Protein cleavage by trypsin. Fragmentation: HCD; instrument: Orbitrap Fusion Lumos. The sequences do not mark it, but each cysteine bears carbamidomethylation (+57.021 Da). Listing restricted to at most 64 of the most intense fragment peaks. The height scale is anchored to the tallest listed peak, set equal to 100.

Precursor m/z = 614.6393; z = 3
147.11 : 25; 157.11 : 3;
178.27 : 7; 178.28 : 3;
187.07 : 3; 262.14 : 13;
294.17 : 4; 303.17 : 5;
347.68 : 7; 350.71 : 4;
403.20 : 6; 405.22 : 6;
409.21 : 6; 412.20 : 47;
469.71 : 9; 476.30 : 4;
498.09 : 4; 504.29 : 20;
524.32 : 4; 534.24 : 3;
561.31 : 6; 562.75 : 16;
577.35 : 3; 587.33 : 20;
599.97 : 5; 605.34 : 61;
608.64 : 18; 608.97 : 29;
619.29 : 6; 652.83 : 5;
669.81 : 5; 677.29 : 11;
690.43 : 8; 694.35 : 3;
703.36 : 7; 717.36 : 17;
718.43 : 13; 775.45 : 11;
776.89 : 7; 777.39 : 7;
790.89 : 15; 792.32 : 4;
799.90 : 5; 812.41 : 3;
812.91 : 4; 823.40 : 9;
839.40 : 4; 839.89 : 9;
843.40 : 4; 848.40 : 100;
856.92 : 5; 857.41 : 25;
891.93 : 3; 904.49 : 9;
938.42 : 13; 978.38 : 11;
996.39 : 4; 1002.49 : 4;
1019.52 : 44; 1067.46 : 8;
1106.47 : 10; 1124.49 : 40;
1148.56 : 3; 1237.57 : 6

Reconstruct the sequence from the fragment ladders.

Given a precursor m/z of 614.6393 and a charge of 3+, the neutral mass equals 1840.896 Da.

y ions, from the C-terminus, starting at water plus a proton (19.018):
y1 147.11: +128.09 = K
y2 262.14: +115.03 = D
y3 409.21: +147.07 = F
y5 694.35: +285.14 = a gap consistent with E + R, or V + W
y6 823.40: +129.05 = E
y7 938.42: +115.02 = D
y8 1067.46: +129.04 = E
y9 1124.49: +57.03 = G
y10 1237.57: +113.08 = L/I
From the end of the y ladder to the whole peptide (MH+): 604.33 = a stretch that the mass alone does not identify

b ions in order from the N-terminus, measured from a proton (1.007):
b ion 405.22: +404.21 = a stretch that the mass alone does not identify
b ion 504.29: +99.07 = V
b ion 605.34: +101.05 = T
b ion 718.43: +113.09 = L/I
b ion 775.45: +57.02 = G
b ion 904.49: +129.04 = E
b ion 1019.52: +115.03 = D
b ion 1148.56: +129.04 = E

Reading, N- to C-terminus: [gap 404.21]VTLGEDE[gap 285.14]FDK (unresolved stretches are given as masses). Read L as L or I.

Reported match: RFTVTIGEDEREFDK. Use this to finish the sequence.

404.21: RFT, 404.217 by calculation
285.14: RE, 285.144 by calculation
Whole peptide: calculated 1840.896 Da, measured 1840.896.

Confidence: secure
What each peak is:
m/z 147.11: y1+
m/z 262.14: y2+
m/z 409.21: y3+
m/z 694.35: y5+
m/z 347.68: y5++
m/z 823.40: y6+
m/z 412.20: y6++
m/z 938.42: y7+
m/z 469.71: y7++
m/z 1067.46: y8+
m/z 534.24: y8++
m/z 1124.49: y9+
m/z 562.75: y9++
m/z 1237.57: y10+
m/z 619.29: y10++
m/z 669.81: y11++
m/z 843.40: y14++
m/z 405.22: b3+
m/z 504.29: b4+
m/z 605.34: b5+
m/z 303.17: b5++
m/z 718.43: b6+
m/z 775.45: b7+
m/z 904.49: b8+
m/z 1019.52: b9+
m/z 1148.56: b10+
m/z 652.83: b11++
m/z 717.36: b12++
m/z 790.89: b13++
m/z 848.40: b14++
m/z 403.20: y6-H2O++
m/z 1106.47: y9-H2O+
m/z 587.33: b5-H2O+
m/z 294.17: b5-H2O++
m/z 350.71: b6-H2O++
m/z 1002.49: b9-NH3+
m/z 839.40: b14-H2O++
m/z 839.89: b14-NH3++
m/z 476.30: a4+
m/z 577.35: a5+
m/z 690.43: a6+
m/z 608.64: prec-H2O+++
m/z 608.97: prec-NH3+++
m/z 187.07: int GE